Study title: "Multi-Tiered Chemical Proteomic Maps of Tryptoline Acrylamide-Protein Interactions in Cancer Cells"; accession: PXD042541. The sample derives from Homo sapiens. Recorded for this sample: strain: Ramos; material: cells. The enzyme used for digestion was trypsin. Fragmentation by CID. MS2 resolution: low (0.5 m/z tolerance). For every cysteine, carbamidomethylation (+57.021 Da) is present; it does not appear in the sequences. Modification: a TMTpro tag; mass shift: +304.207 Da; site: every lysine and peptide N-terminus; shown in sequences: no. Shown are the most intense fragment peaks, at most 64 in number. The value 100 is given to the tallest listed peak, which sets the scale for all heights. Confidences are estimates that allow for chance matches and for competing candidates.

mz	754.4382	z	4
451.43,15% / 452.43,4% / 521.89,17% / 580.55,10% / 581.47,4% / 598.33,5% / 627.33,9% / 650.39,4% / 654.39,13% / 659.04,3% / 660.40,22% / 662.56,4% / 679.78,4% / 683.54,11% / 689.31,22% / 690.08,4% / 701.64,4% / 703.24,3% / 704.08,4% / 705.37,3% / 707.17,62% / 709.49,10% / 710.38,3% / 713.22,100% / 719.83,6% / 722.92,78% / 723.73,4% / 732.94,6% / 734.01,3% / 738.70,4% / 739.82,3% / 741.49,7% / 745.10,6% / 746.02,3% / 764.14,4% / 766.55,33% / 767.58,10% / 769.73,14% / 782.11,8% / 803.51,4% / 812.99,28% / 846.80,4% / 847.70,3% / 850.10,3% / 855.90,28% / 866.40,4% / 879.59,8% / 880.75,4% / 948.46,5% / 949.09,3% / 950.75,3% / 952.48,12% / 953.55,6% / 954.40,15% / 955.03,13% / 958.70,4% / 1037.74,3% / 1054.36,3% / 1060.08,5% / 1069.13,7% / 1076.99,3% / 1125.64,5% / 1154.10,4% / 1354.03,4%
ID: DKYKDTQSVSAIGEEK
How sure: very high
Next best: none found
Modified residues: only the fixed ones
Cleavages seen: 9 of 15
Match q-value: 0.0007
Protein match: RNA-binding protein 28 (RBM28, Q9NW13)
Residues: 193-208
Organism: Homo sapiens
Measured neutral mass: 3013.724 Da
Residues the ladder does not order: D1-D5, T6-S8
Ions assigned: 451.43 y1; 452.43 y1+i; 580.55 y2; 581.47 y2+i; 627.33 b8^3; 660.40 b9^3; 689.31 b10^3; 707.17 b11-18^3 or b11-17^3; 709.49 y3; 710.38 y3+i; 713.22 b11^3; 766.55 y4; 767.58 y4+i; 769.73 b13^3; 782.11 b5^2; 855.90 b15^3; 879.59 y5; 880.75 y5+i; 950.75 y6; 1037.74 y7